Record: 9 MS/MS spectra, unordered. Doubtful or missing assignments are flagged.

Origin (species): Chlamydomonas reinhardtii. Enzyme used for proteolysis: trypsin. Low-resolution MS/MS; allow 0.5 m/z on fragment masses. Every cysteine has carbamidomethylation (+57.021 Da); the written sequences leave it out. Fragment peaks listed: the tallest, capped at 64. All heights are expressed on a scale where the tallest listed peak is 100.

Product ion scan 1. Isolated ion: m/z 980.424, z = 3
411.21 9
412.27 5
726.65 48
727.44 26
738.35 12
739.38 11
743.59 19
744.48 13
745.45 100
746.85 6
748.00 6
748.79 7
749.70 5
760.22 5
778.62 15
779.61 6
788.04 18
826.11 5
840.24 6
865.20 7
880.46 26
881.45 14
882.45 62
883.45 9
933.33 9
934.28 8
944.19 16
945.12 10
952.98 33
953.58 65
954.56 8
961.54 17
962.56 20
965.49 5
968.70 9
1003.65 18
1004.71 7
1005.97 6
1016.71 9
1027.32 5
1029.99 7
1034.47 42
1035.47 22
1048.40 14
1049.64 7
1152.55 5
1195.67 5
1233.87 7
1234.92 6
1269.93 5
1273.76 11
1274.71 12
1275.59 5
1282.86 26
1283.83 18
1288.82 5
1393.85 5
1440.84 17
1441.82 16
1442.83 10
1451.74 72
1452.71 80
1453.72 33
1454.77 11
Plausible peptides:
1) CTLPPGGSYTPGACGDGGGQSGTDGSGGSPVK picked at isotope +1, probability 90%
Calculated mass: 2937.2505 Da
Protein: Kazal-like domain-containing protein (CHLRE_14g632450v5, A0A2K3CYT0)
What each peak is: y11 = 961.54 | y12 = 1048.40 | y18++ = 760.22 | y19++ = 840.24 | y22++ = 952.98 | y23++ = 1003.65 | y29++ = 1282.86 | b9 = 933.33 | b10 = 1034.47 | y29-H2O++ or y15-NH3 = 1273.76 | b10 isotope = 1035.47

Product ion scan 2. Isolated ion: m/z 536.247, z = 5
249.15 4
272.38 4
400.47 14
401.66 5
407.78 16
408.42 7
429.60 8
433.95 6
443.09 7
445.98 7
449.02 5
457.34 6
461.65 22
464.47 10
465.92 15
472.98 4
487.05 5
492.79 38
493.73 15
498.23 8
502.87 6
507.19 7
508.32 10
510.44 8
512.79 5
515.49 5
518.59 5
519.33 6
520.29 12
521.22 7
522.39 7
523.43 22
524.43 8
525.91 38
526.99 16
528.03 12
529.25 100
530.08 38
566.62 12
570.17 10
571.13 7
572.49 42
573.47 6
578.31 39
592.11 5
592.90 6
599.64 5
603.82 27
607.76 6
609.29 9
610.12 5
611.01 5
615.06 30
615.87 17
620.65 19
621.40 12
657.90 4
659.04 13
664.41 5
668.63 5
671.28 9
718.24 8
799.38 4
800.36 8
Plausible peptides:
1) QHMQYEQQQMQQHHPPPPGHGR picked at isotope +1, probability 35%
What each peak is: y5 = 523.43 | y8++ = 407.78 | y11++ = 609.29 | y13+++ = 492.79 | y15+++ = 578.31 | y18+++ = 718.24 | b2-NH3 = 249.15 | b4-H2O = 507.19 | b5-NH3 = 671.28 | y5 isotope = 524.43

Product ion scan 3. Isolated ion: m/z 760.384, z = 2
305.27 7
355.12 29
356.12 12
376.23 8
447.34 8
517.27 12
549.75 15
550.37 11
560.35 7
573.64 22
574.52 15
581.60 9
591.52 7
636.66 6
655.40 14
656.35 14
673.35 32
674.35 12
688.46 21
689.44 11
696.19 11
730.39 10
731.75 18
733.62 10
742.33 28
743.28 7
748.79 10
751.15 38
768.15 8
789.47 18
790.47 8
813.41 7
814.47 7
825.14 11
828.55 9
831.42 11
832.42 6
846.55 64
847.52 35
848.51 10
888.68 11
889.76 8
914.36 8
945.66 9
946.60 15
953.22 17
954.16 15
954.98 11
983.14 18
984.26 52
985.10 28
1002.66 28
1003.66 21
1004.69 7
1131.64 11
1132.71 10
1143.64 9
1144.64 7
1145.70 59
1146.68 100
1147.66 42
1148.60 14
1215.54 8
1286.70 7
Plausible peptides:
1) GAQMEGVGTGALAAASK picked at isotope +1, probability 99%
Calculated mass: 1517.7508 Da
Protein: DNA ligase (CHLRE_07g325716v5, A0A2K3DJC2)
What each peak is: y3 = 305.27 | y4 = 376.23 | y5 = 447.34 | y6 = 560.35 | y8 = 688.46 | y9 = 789.47 | y10 = 846.55 | y11 = 945.66 | y12 = 1002.66 | y13 = 1131.64 | y15++ = 696.19 | b5 = 517.27 | b7 = 673.35 | b8 = 730.39 | b9 = 831.42 | b13 = 1143.64 | y10-H2O = 828.55 | b7-H2O = 655.40 | b9-H2O = 813.41 | b9-NH3 = 814.47 | precursor-H2O++ = 751.15 | b7 isotope = 674.35 | y8 isotope = 689.44 | y9 isotope = 790.47 | b9 isotope = 832.42 | y10 isotope = 847.52 | y12 isotope = 1003.66 | y13 isotope = 1132.71 | b13 isotope = 1144.64

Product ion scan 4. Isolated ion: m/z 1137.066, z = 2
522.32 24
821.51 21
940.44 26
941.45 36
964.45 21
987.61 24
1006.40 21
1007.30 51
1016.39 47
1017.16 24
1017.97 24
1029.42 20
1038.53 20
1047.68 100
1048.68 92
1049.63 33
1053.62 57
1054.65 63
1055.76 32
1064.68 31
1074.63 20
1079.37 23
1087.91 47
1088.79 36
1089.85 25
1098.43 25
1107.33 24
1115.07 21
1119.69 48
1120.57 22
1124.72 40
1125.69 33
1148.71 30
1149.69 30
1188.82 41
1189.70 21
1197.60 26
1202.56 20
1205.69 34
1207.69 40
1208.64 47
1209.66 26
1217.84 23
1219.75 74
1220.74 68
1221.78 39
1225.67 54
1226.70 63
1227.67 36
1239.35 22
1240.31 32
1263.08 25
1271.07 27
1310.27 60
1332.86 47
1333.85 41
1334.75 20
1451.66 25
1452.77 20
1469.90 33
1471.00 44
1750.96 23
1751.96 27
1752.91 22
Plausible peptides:
1) FINADNQHLATPEALDFIDK picked at isotope +1, probability 85%
Calculated mass: 2271.1172 Da
Protein: non-specific serine/threonine protein kinase (CHLRE_16g665600v5, A8JF80)
What each peak is: y4 = 522.32 | y7 = 821.51 | y9 = 1047.68 | y10 = 1148.71 | y11 = 1219.75 | y12 = 1332.86 | y13 = 1469.90 | b8 = 940.44 | b9 = 1053.62 | b10 = 1124.72 | b11 = 1225.67 | b16 = 1750.96 | b11-H2O = 1207.69 | b11-NH3 = 1208.64 | b18++ or y18++ = 1006.40 | b10 isotope = 1125.69 | b11-NH3 isotope = 1209.66 | y11 isotope = 1220.74 | y12 isotope = 1333.85 | b16 isotope = 1751.96

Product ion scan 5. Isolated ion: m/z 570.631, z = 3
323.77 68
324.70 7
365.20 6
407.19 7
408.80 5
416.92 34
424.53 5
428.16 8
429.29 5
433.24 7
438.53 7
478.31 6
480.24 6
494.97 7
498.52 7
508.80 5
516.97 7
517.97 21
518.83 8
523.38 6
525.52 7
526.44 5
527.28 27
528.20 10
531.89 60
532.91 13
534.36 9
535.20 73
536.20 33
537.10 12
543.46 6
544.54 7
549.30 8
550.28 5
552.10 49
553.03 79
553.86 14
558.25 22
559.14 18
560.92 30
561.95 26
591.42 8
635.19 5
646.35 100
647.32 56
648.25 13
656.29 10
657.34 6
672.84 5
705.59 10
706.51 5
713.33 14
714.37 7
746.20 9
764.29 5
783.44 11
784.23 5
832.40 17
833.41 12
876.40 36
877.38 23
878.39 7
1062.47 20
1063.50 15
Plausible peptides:
1) AAGVEVEGYWPALFAK picked at isotope +2, probability 99%
Calculated mass: 1706.8668 Da
Protein: Large ribosomal subunit protein P1 (P29763)
What each peak is: y3 = 365.20 | y4 = 478.31 | y5 = 549.30 | y6 = 646.35 | y6++ = 323.77 | y7 = 832.40 | y7++ = 416.92 | y10++ = 591.42 | y12++ = 705.59 | y14++ = 783.44 | b5 = 428.16 | b6 = 527.28 | b7 = 656.29 | b8 = 713.33 | b9 = 876.40 | b10 = 1062.47 | b10++ = 531.89 | b14++ or y13-H2O++ = 746.20 | b6 isotope = 528.20 | y6 isotope = 647.32 | b8 isotope = 714.37 | y7 isotope = 833.41 | b9 isotope = 877.38 | b10 isotope = 1063.50

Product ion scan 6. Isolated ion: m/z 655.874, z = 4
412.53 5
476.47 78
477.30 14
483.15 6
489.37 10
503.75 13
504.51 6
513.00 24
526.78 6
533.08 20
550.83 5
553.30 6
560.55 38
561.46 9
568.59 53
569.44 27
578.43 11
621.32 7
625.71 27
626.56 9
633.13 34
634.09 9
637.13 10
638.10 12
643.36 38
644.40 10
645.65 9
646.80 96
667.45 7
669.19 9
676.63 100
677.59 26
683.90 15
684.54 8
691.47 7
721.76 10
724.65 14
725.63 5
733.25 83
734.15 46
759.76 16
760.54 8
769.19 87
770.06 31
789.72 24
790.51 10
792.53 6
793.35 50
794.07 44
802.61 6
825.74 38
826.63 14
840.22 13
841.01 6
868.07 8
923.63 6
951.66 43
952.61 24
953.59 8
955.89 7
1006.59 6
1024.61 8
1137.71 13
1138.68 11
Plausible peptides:
1) QLTNLDRVTILSEALPYLQKFR picked at isotope +2, probability 99%
Calculated mass: 2617.4592 Da
Protein: acetylglutamate kinase (CHLRE_01g015000v5, A8HPI1)
What each peak is: y4 = 578.43 | y5 = 691.47 | y7 = 951.66 | y7++ = 476.47 | y8++ = 533.08 | y9++ = 568.59 | y10++ = 633.13 | y11++ = 676.63 | y12++ = 733.25 | y13++ = 789.72 | y13+++ = 526.78 | y14++ = 840.22 | y14+++ = 560.55 | y17+++ = 683.90 | y18+++ = 721.76 | y19+++ = 759.76 | y20+++ = 793.35 | b5-NH3 = 553.30 | b8-NH3 = 923.63 | b9-NH3 = 1024.61 | b10-NH3 = 1137.71 | y7 isotope = 952.61

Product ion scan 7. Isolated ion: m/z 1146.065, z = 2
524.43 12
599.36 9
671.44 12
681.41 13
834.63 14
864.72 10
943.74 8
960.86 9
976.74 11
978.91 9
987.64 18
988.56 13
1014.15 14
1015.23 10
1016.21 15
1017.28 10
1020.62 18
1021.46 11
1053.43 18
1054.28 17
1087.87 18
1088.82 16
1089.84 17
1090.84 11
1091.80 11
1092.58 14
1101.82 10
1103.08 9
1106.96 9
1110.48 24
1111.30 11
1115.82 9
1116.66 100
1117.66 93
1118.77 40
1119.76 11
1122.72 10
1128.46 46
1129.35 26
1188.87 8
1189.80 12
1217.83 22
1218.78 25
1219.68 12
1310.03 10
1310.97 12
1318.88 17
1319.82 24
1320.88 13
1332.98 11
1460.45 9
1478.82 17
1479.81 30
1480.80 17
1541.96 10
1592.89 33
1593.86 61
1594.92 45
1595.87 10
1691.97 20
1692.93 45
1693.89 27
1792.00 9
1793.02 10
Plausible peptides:
1) ANWQVVNCTTPANYFHVLR picked at isotope +1, probability 45%
2) ANWQVVNCTTPAN[+0.9840]YFHVLR, probability 40%
3) ANWQVVN[+0.9840]CTTPANYFHVLR, probability 15%
Protein: 2-oxoglutarate dehydrogenase, mitochondrial (CHLRE_12g537200v5, A0A2K3D581)
What each peak is, assuming the first: y4 = 524.43 | y5 = 671.44 | y6 = 834.63 | y9 = 1116.66 | y10 = 1217.83 | y11 = 1318.88 | y12 = 1478.82 | y13 = 1592.89 | y14 = 1691.97 | y17++ = 1053.43 | b5 = 599.36 | b6-NH3 = 681.41

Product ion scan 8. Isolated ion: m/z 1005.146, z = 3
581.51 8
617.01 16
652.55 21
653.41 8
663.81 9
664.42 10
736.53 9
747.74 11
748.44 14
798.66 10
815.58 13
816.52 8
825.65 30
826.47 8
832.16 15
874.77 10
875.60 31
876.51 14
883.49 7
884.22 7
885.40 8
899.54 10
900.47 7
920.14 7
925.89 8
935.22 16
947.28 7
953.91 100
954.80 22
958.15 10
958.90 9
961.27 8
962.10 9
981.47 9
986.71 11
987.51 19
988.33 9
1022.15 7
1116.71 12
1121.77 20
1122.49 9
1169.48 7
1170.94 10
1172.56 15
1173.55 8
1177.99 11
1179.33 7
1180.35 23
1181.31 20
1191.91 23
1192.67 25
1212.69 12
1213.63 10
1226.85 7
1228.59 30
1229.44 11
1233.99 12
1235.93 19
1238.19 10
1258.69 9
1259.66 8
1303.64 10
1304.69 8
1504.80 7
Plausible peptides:
1) VQSSTYDTVYCITGPQPDTPPASATSIR picked at isotope +1, probability 65%
What each peak is: y9 = 899.54 | y12 = 1212.69 | y15++ = 747.74 | y16++ = 798.66 | y18++ = 935.22 | y21++ = 1116.71 | b9 = 981.47 | y9 isotope = 900.47 | y12 isotope = 1213.63

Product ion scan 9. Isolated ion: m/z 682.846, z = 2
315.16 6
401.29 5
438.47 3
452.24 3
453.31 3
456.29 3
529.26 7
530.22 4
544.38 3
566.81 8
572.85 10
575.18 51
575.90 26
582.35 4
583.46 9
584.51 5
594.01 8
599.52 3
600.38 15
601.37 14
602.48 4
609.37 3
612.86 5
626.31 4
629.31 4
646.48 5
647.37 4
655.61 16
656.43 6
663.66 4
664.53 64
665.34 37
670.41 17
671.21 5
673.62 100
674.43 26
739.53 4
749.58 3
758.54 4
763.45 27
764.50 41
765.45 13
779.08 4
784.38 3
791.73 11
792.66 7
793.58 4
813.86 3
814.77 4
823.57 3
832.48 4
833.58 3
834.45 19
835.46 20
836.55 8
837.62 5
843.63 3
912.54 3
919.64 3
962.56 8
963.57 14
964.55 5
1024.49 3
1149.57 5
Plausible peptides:
1) TLWQAPDVYNR picked at isotope +2, probability 80%
2) TLWQAPDVYN[+0.9840]R picked at isotope +1, probability 10%
3) TLWQ[+0.9840]APDVYNR picked at isotope +1, probability 5%
Protein: Probable glutamyl endopeptidase, chloroplastic (CHLRE_07g313122v5, A0A2K3DII0)
What each peak is, assuming the first: y3 = 452.24 | y6 = 763.45 | y7 = 834.45 | y8 = 962.56 | y9++ = 575.18 | b3 = 401.29 | b4 = 529.26 | b5 = 600.38 | b5-H2O = 582.35